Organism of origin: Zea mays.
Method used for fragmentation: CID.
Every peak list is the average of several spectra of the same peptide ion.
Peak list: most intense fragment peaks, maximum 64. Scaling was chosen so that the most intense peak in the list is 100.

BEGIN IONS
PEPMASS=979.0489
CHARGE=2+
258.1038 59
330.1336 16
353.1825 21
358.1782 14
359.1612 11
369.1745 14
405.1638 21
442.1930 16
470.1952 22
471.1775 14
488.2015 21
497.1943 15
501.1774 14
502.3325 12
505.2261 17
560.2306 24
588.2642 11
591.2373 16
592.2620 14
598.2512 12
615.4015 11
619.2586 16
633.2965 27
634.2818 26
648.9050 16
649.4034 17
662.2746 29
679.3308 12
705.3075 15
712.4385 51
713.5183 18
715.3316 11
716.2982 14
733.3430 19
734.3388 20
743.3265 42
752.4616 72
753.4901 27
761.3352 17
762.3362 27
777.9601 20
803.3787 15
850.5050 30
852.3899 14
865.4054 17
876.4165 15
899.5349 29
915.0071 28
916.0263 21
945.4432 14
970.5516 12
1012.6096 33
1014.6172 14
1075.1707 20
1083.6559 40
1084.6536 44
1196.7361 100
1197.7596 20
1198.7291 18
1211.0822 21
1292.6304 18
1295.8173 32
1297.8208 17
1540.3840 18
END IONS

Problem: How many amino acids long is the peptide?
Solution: Number of residues: 18.

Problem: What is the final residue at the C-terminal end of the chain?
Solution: Arginine, R.

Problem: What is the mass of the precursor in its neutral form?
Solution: 1956.083 Da, obtained as 2 × (m/z − 1.00728).

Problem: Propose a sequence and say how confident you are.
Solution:
#1 GAEFEGAVIALFHLLITR (0.99)

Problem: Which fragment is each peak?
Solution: 1196.7361 = y(10), 752.4616 = y(6), 258.1038 = b(3), 712.4385 = y(13)++, 1084.6536 = y(9) M+1, 743.3265 = b(8)-H2O, 1083.6559 = y(9), 1012.6096 = y(8), 1295.8173 = y(11), 850.5050 = y(15)++, 899.5349 = y(7), 662.2746 = b(7), 915.0071 = y(16)++, 634.2818 = a(7), 405.1638 = b(4), 733.3430 = a(8), 761.3352 = b(8), 591.2373 = b(6), 945.4432 = b(10), 502.3325 = y(4), 970.5516 = parent-NH3++, 615.4015 = y(5)

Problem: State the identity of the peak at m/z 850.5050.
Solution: At m/z 850.5050: y(15)++, corresponding to the last 15 residues (FEGAVIALFHLLITR), charge 2+.

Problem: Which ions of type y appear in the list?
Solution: y4, y5, y6, y7, y8, y9, y10, y11, y13, y15 and y16.

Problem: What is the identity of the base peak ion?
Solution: mz=1196.7361; ion=y(10); description=the last 10 residues (IALFHLLITR), charge 1+